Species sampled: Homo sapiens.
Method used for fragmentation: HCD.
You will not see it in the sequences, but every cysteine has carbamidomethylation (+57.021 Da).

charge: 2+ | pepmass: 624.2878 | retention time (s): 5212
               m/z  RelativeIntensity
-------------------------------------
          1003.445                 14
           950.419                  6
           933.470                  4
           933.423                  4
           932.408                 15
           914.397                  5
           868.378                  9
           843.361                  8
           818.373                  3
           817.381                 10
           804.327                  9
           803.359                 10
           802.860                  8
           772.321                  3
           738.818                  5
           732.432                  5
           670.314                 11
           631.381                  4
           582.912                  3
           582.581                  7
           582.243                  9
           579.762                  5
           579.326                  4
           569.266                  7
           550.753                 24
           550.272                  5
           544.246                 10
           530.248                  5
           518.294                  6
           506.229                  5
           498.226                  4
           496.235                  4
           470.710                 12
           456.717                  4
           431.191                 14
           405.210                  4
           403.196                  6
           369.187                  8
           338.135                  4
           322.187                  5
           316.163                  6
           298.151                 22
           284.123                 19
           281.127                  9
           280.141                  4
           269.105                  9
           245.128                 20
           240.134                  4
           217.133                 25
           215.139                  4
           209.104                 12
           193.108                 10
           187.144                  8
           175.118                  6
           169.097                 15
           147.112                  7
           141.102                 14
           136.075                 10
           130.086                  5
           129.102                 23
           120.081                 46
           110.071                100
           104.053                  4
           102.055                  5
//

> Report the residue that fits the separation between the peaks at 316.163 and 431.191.
Gap 115.028: aspartate (D), residue mass 115.027.

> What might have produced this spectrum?
1. FPADFTAEAHAA | 0.99

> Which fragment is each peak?
- Imm-E, 102.055
- Imm-H, 110.071
- Imm-F, 120.081
- int PA-28, 141.102
- int PA, 169.097
- int AH, 209.104
- a2, 217.133
- b2, 245.128
- y3-18, 280.141
- int PAD, 284.123
- y3, 298.151
- b3, 316.163
- y4, 369.187
- a4, 403.196
- b4, 431.191
- y5, 498.226
- b10(2+), 544.246
- y11(2+), 550.753
- y6, 569.266
- b11(2+), 579.762
- y7, 670.314
- y8, 817.381
- y9-18, 914.397
- y9, 932.408
- b9, 950.419
- y10, 1003.445

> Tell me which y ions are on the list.
y3, y4, y5, y6, y7, y8, y9, y10 and y11.

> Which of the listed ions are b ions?
b2, b3, b4, b9, b10 and b11.